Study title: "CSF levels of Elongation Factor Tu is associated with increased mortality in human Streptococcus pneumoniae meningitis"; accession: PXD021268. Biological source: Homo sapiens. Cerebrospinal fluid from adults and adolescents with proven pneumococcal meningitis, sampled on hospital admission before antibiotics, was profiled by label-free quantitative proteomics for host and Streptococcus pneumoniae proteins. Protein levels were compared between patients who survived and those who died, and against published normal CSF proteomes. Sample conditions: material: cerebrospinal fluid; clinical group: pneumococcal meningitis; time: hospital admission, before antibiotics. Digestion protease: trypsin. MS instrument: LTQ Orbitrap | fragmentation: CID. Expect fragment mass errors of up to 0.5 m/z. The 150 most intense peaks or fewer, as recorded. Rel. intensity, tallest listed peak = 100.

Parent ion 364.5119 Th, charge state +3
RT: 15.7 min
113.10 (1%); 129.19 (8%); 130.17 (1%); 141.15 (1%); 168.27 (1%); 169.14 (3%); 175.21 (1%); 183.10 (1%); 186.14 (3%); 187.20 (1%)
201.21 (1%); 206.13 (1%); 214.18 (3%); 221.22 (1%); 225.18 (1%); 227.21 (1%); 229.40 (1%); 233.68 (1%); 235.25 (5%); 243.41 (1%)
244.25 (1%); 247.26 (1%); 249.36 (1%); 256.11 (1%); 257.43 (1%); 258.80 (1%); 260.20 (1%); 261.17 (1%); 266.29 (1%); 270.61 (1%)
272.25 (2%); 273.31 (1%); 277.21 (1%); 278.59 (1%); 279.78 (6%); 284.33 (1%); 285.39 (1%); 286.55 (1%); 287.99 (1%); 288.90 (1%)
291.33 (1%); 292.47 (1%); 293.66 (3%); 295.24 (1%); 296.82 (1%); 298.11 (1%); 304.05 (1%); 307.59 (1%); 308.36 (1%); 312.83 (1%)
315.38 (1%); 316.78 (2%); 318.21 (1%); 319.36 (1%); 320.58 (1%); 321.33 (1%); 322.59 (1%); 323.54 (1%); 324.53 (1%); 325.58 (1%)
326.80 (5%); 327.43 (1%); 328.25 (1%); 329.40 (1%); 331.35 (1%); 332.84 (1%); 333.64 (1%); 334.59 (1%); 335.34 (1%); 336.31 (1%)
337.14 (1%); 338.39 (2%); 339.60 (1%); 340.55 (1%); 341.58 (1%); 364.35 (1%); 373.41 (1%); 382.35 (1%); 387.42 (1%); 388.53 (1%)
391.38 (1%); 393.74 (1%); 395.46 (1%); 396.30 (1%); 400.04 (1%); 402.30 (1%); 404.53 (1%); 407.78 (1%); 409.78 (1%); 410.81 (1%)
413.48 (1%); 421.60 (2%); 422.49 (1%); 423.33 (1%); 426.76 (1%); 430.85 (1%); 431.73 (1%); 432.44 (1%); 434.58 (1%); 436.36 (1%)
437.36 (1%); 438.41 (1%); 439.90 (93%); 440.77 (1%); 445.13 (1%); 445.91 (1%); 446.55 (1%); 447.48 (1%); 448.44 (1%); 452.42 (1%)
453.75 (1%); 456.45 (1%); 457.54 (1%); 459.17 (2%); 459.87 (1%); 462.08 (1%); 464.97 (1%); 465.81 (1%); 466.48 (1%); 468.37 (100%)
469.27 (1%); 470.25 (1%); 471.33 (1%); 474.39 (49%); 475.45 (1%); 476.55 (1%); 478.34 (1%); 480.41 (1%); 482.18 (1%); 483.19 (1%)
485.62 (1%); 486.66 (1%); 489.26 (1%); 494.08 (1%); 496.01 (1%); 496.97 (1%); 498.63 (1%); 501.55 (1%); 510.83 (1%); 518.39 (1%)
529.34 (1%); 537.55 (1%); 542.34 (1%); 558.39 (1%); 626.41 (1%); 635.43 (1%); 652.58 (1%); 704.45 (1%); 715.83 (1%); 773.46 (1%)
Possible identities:
* (+57.02)-VGPEADKYR [65%]
* something else [35%]
Observed mass: 1090.514 Da
Labelled peaks:
326.80 y_5^2+
439.90 y_7^2+ +PE
293.66 y_7^3+
468.37 y_8^2+ +G
214.18 b_2 +(+57.02)-VG
129.19 a_1
186.14 a_2